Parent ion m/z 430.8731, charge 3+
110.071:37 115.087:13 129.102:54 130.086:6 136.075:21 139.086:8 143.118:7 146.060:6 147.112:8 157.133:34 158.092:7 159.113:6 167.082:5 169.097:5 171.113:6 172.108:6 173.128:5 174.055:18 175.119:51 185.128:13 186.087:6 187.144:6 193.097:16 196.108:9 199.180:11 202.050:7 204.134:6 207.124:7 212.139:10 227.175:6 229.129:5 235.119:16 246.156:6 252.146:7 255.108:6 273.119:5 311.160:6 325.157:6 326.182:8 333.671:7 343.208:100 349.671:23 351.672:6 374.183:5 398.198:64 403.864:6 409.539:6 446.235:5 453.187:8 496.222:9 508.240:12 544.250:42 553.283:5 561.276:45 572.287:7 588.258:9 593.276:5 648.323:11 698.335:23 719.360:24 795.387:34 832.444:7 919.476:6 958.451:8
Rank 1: M(ox)KGYPHW(diox)PAR - 0.90
PTMs: oxidation on M1 and dioxidation on W7
Calculated mass: 1289.5975 Da
Precursor error: -0.0 ppm
Intensity explained: 61%
Bonds covered: 9 of 9
Stretches of unproven order: none
Labelled peaks: 343.208 is y3; 398.198 is y6 2+; 175.119 is y1; 561.276 is y4; 544.250 is y4-NH3; 110.071 is imm. H; 795.387 is y6; 698.335 is y5; 349.671 is y5 2+; 136.075 is imm. Y; 235.119 is internal PH; 508.240 is y8 2+; 212.139 is b2-CH4SO; 496.222 is b4; 453.187 is internal PHW(diox); 326.182 is y3-NH3; 958.451 is y7; 158.092 is y1-NH3; 572.287 is y9 2+; 207.124 is internal PH-CO; 246.156 is y2; 172.108 is y3 2+; 409.539 is parent-CH4SO 3+; 593.276 is b5; 167.082 is b3 2+; 169.097 is internal PA; 229.129 is y2-NH3

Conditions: The sample was obtained from Homo sapiens. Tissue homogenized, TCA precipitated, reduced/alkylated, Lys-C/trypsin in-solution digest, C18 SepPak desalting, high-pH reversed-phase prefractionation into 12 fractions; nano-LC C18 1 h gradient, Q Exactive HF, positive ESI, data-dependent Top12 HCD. Conditions of this sample: material: right atrium biopsy; clinical group: mitral valve regurgitation; fraction: 3. Proteolysis was carried out with trypsin. Fragmented by HCD.